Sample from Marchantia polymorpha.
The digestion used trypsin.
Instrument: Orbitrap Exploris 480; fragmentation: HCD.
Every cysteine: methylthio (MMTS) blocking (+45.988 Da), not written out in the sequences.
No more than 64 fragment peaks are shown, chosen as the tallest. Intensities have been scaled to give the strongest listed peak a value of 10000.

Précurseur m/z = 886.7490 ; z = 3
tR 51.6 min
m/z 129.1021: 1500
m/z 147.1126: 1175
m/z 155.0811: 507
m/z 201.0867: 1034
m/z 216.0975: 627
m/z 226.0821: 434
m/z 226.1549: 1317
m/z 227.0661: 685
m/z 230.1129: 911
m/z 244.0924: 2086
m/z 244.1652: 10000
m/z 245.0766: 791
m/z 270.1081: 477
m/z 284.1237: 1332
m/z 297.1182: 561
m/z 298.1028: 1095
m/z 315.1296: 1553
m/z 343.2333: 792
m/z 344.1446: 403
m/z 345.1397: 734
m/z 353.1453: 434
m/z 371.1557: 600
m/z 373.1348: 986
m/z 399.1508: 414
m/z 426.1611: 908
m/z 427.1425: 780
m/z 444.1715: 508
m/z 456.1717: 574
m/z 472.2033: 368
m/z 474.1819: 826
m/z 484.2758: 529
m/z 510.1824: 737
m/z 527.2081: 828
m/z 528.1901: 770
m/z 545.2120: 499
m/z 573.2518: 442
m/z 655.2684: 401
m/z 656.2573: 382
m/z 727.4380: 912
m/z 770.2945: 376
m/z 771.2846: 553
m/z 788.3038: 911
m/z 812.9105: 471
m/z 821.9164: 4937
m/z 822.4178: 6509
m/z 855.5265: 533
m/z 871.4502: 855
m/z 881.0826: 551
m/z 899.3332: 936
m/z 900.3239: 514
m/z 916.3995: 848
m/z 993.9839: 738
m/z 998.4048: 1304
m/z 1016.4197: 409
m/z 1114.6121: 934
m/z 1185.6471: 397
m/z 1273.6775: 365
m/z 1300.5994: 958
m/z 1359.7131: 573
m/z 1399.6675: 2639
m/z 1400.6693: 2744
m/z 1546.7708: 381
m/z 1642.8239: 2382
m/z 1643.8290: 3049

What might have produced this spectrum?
{"QDAETQDEVPGESSAGSDKPSTVVPK": "secure"}

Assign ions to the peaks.
244.1652 -> y2 | 822.4178 -> y17++ isotope | 821.9164 -> y17++ | 1643.8290 -> y17 isotope | 1642.8239 -> y17 | 244.0924 -> b2 | 315.1296 -> b3 | 129.1021 -> y1-H2O | 284.1237 -> internal PGE | 226.1549 -> y2-H2O | 998.4048 -> b9-H2O | 147.1126 -> y1 | 298.1028 -> b3-NH3 | 201.0867 -> internal AE | 373.1348 -> internal QDE | 899.3332 -> b8-H2O | 1114.6121 -> y11 | 727.4380 -> y7 | 230.1129 -> internal TQ | 788.3038 -> b7 | 426.1611 -> b4-H2O | 871.4502 -> y18++ | 527.2081 -> b5-H2O | 474.1819 -> internal ETQD | 343.2333 -> y3 | 245.0766 -> internal DE | 427.1425 -> b4-NH3 | 528.1901 -> b5-NH3 | 345.1397 -> internal TQD | 227.0661 -> b2-NH3 | 216.0975 -> a2 | 371.1557 -> internal PGES | 1359.7131 -> y14 | 297.1182 -> b3-H2O | 771.2846 -> b7-NH3 | 855.5265 -> y8 | 484.2758 -> internal PSTVV | 900.3239 -> b8-NH3 | 444.1715 -> b4 | 155.0811 -> internal PG | 812.9105 -> y17-H2O++ | 226.0821 -> b2-H2O | 1016.4197 -> b9 | 344.1446 -> internal DEV | 655.2684 -> b6-H2O | 1185.6471 -> y12 | 656.2573 -> b6-NH3 | 770.2945 -> b7-H2O | 472.2033 -> internal QDEV

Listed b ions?
b2, b3, b4, b7 and b9.

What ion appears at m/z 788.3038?
m/z: 788.3038 | Ion: b7 | Description: the first 7 residues (QDAETQD), charge 1+

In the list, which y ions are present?
y1, y2, y3, y7, y8, y11, y12, y14, y17 and y18.